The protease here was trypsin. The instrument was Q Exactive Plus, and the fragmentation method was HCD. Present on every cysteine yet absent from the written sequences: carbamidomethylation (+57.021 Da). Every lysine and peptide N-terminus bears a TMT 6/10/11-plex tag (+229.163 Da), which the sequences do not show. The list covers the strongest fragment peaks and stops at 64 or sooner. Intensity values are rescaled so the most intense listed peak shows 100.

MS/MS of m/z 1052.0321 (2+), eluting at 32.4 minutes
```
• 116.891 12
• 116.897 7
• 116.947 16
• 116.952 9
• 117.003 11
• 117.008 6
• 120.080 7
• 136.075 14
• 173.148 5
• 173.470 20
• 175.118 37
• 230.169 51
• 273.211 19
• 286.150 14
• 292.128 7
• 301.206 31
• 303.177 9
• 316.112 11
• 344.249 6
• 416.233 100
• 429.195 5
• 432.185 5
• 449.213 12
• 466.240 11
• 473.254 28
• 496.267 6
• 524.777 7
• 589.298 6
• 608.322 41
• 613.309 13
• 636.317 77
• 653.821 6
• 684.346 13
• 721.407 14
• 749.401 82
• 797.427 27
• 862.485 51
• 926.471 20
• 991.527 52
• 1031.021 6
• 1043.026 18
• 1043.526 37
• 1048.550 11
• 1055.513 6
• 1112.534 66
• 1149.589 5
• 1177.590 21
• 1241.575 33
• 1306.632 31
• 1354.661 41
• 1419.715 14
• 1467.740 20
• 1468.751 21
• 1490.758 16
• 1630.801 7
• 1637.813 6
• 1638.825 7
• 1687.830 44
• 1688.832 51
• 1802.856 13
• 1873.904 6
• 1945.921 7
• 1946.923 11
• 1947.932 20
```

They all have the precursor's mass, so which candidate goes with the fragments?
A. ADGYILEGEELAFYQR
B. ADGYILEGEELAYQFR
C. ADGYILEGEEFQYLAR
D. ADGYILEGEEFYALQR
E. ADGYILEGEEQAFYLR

A
Count of matched b and y ions: 28 for A, 25 for B, 21 for C, 22 for D and 21 for E.

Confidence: high, 99%
Ions assigned: 416.233 -> b2, 749.401 -> b5, 636.317 -> b4, 1112.534 -> y9, 991.527 -> b7, 230.169 -> intact tag, 862.485 -> b6, 1688.832 -> y14 13C, 1687.830 -> y14, 1354.661 -> y11, 608.322 -> a4, 1043.526 -> precursor-NH3²⁺, 175.118 -> y1, 1241.575 -> y10, 1306.632 -> b10, 301.206 -> b1, 473.254 -> b3, 797.427 -> y6, 1177.590 -> b9, 1468.751 -> y12 13C, 1467.740 -> y12, 926.471 -> y7, 273.211 -> a1, 1043.026 -> precursor-H2O²⁺, 1490.758 -> b12, 286.150 -> y2-NH3, 721.407 -> a5, 1419.715 -> b11, 136.075 -> immonium Y, 684.346 -> y5, 613.309 -> y4, 1802.856 -> y15, 449.213 -> y3-NH3, 466.240 -> y3, 1048.550 -> b8, 316.112 -> EGE internal, 303.177 -> y2, 292.128 -> YQ internal, 120.080 -> immonium F, 1630.801 -> y13, 1638.825 -> b13 13C, 1637.813 -> b13, 1055.513 -> y8, 429.195 -> LEGE internal, 1149.589 -> a9